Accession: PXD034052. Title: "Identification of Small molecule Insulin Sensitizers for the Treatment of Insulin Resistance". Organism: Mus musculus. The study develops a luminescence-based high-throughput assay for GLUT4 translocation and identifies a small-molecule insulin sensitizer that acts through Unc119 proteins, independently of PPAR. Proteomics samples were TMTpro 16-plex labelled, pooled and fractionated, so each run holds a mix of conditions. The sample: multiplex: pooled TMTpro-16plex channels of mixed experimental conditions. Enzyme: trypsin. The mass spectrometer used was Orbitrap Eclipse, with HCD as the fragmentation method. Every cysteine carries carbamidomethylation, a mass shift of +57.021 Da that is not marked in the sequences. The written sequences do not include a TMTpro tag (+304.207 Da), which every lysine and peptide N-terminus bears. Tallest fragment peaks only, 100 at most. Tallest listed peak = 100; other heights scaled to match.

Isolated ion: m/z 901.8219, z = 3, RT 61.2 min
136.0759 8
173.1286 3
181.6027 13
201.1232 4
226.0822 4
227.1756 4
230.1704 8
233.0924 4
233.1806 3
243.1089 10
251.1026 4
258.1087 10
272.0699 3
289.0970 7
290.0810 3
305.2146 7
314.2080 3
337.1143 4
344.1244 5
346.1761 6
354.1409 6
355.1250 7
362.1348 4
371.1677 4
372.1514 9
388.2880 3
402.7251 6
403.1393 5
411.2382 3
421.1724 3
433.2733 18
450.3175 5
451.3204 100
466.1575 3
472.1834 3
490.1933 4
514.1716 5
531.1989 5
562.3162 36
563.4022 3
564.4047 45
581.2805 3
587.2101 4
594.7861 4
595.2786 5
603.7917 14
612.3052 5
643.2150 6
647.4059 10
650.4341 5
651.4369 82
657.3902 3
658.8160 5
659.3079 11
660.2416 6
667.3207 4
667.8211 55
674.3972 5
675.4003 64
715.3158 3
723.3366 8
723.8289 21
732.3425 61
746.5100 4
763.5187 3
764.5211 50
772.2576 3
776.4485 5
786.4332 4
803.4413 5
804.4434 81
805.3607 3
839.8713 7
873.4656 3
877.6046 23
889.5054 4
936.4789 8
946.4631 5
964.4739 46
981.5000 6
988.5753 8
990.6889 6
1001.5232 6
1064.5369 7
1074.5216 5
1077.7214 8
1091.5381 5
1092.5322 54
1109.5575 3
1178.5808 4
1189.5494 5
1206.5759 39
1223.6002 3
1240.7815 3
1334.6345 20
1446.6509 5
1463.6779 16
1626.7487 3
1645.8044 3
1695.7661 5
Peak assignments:
m/z 451.3204: y1 +K
m/z 564.4047: y2 +I
m/z 651.4369: y3 +S
m/z 764.5211: y4 +L
m/z 877.6046: y5 +L
m/z 990.6889: y6 +L
m/z 1077.7214: y7 +S
m/z 1240.7815: y8 +Y
m/z 433.2733: b1 +Q
m/z 562.3162: b2 +E
m/z 675.4003: b3 +I
m/z 804.4434: b4 +E
m/z 964.4739: b5 +C
m/z 1092.5322: b6 +Q
m/z 1206.5759: b7 +N
m/z 1334.6345: b8 +Q
m/z 1463.6779: b9 +E
m/z 1626.7487: b10 +Y
m/z 746.5100: y4-H2O
m/z 657.3902: b3-H2O
m/z 786.4332: b4-H2O
m/z 946.4631: b5-H2O
m/z 1074.5216: b6-H2O
m/z 1189.5494: b7-NH3
m/z 1446.6509: b9-NH3
m/z 1695.7661: b11-H2O
m/z 647.4059: a3
m/z 776.4485: a4
m/z 936.4789: a5
m/z 1064.5369: a6
m/z 1178.5808: a7
m/z 173.1286: int. SL-CO
m/z 201.1232: int. SL
m/z 227.1756: int. LL
m/z 233.0924: int. YS-H2O
m/z 243.1089: int. QN
m/z 251.1026: int. YS
m/z 258.1087: int. QE
m/z 272.0699: int. EC-H2O
m/z 289.0970: int. CQ
m/z 290.0810: int. EC
m/z 314.2080: int. SLL
m/z 354.1409: int. NQE-H2O
m/z 371.1677: int. QNQ
m/z 372.1514: int. NQE
m/z 403.1393: int. CQN
m/z 421.1724: int. QEY
m/z 531.1989: int. CQNQ
m/z 136.0759: imm. Y
m/z 305.2146: intact tag
Candidate: QEIECQNQEYSLLLSIK (0.99)
Monoisotopic mass: 2702.4446 Da
Mass error: -0.3 ppm
Share of listed intensity explained: 70%
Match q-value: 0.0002
Protein match: Keratin, type I cytoskeletal 9 (KRT9, P35527)
Location: 428-444
Neutral mass: 2702.444 Da
Order not shown by the fragments: none